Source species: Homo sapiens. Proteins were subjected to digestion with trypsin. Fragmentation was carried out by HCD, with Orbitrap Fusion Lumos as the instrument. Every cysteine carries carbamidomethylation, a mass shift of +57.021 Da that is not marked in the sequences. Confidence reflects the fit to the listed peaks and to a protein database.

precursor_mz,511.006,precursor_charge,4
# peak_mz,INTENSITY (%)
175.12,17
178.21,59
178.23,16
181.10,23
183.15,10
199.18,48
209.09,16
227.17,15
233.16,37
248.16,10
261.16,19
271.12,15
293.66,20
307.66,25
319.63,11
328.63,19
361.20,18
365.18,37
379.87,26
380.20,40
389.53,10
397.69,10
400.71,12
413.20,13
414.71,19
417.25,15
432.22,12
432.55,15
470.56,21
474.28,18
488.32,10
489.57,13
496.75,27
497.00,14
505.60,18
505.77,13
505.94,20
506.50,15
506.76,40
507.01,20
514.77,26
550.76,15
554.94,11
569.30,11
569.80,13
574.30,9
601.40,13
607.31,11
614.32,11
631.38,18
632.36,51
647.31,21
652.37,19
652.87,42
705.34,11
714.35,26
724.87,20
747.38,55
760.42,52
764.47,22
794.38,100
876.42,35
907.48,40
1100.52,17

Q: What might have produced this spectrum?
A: HK[GG]PHDVISHEDGTLWR
Probability correct: 99%

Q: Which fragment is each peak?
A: 175.12 y1+; 307.66 b4++; 361.20 y2+; 365.18 b5++; 380.20 b2+; 414.71 b6++; 432.22 b10+++; 432.55 b10+++ iso1; 470.56 b11+++; 474.28 y3+; 489.57 b12+++; 505.77 b8-H2O++; 506.50 p-H2O++++; 506.76 p-NH3++++; 507.01 p-NH3++++ iso1; 514.77 b8++; 550.76 y9++; 574.30 b9-H2O++; 607.31 y10++; 614.32 b4+; 632.36 y5+; 705.34 b11++; 714.35 y12++; 747.38 y6+; 876.42 y7+; 1100.52 y9+

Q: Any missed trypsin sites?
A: Zero.